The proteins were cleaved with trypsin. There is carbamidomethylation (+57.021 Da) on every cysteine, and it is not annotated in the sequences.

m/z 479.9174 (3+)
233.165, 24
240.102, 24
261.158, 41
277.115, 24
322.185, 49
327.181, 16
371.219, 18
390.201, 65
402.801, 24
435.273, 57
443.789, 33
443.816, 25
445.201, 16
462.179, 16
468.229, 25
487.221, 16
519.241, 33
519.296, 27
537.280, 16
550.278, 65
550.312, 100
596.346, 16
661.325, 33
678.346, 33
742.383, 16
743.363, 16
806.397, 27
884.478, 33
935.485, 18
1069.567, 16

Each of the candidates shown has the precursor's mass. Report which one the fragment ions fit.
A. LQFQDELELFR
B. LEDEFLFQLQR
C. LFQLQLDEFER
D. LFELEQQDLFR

Choose D, LFELEQQDLFR. Matched b and y ion counts: 2 for A, 0 for B, 1 for C and 6 for D.

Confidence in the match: 99%
Interpreted peaks:
233.17,a_2
261.16,b_2
322.19,y_2
390.20,b_3
435.27,y_3
468.23,y_7++
519.24,internal-FELE
661.33,y_5-NH3
678.35,y_5
742.38,b_6-H2O
743.36,b_6-NH3
806.40,y_6